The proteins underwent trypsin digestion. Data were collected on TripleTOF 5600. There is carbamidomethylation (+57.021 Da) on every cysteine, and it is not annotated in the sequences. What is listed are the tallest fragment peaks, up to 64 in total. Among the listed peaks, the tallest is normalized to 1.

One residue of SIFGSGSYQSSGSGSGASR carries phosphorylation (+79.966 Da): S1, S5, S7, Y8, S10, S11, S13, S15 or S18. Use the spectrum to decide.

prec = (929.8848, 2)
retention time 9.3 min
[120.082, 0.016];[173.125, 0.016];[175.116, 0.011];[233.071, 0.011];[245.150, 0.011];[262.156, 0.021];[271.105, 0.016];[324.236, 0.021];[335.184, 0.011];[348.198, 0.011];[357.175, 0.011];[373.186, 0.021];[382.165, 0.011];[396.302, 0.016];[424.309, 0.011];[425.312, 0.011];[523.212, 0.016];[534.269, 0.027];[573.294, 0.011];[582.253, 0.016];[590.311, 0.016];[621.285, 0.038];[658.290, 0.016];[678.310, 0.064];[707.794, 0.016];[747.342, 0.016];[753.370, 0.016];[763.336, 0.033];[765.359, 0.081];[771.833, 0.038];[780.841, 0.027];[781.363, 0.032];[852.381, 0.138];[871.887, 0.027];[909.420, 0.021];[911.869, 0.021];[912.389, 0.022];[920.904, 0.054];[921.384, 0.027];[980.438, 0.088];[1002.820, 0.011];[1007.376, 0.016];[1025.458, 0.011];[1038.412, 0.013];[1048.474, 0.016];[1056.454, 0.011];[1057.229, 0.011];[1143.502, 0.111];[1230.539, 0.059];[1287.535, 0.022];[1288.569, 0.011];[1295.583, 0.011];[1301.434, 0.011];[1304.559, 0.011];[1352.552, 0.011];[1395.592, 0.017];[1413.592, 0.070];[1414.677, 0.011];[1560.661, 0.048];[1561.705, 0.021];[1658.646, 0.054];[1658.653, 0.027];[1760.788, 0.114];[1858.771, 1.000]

Answer: S5 (SIFGS(ph)GSYQSSGSGSGASR). The site that agrees with y13 at 1230.539 and y14 at 1287.535 is S5 and not S7. y12 at 1143.502, y13 at 1230.539 and y14 at 1287.535 can be matched with the modification on S5, but not with it on Y8. ion(s): b3 at 348.198 and y17 at 1658.646 | fits: S5 | does not fit: S1.

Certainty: confident
Identified fragments: 120.082 = immonium F, 175.116 = y1, 262.156 = y2, 348.198 = b3, 373.186 = y4-NH3, 534.269 = y6, 621.285 = y7, 678.310 = y8, 747.342 = y9-H2O, 765.359 = y9, 780.841 = y17-H3PO4++, 781.363 = b8-H3PO4, 852.381 = y10, 909.420 = b9-H3PO4, 921.384 = p-NH3++, 980.438 = y11, 1007.376 = b9, 1143.502 = y12, 1230.539 = y13, 1287.535 = y14, 1413.592 = y16-H3PO4, 1560.661 = y17-H3PO4, 1658.646 = y17, 1858.771 = p